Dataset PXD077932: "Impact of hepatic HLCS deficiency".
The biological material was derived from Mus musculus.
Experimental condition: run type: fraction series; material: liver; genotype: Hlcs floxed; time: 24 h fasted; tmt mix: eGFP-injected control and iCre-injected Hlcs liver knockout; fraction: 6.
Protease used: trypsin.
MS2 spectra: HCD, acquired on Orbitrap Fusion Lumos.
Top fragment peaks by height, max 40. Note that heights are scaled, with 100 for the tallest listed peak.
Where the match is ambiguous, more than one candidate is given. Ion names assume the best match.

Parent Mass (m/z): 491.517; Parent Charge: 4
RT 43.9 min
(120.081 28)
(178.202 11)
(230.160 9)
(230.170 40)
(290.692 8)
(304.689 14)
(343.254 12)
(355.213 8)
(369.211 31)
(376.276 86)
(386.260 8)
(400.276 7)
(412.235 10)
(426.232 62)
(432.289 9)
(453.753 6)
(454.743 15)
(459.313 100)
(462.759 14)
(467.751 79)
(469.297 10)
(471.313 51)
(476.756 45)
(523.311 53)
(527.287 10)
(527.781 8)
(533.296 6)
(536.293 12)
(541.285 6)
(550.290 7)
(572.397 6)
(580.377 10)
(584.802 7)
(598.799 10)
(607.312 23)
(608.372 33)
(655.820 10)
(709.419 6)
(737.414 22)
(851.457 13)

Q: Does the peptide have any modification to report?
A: Yes, the peptide has a TMT 6/10/11-plex tag on the N-terminus, oxidation on M11 and a TMT 6/10/11-plex tag on K12.

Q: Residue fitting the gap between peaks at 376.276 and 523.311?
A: It works out to 147.035, which fits methionine (M) with oxidation (residue mass 147.035).

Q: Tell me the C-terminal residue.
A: Lysine, written K.

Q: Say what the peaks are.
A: y1 +K[TMT6plex] 376.276 | y2 +M[Oxidation] 523.311 | b1 +[TMT6plex]-L 343.254 | b2 +Q 471.313 | b3 +H 608.372 | b3++ 304.689 | b4 +E 737.414 | b4++ 369.211 | b5 +N 851.457 | b5++ 426.232 | b6++ +T 476.756 | b7++ +F 550.290 | b8++ +N 607.312 | y2-CH4SO 459.313 | y3-CH4SO 572.397 | b6-H2O++ 467.751 | b7-H2O++ 541.285 | b8-NH3++ 598.799 | b9-NH3++ 655.820 | a3 580.377 | a4 709.419 | imm(F) 120.081 | cleaved tag 230.170

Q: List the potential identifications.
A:
1. [TMT6plex]-LQHENTFNNIM[Oxidation]K[TMT6plex] [99%]

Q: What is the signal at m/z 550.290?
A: The m/z 550.290 peak is b7++, meaning the first 7 residues (LQHENTF), charge 2+.

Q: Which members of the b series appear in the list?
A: b1, b2, b3, b4, b5, b6, b7 and b8.

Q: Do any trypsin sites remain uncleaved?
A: Count: 0.

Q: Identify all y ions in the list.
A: y1 and y2.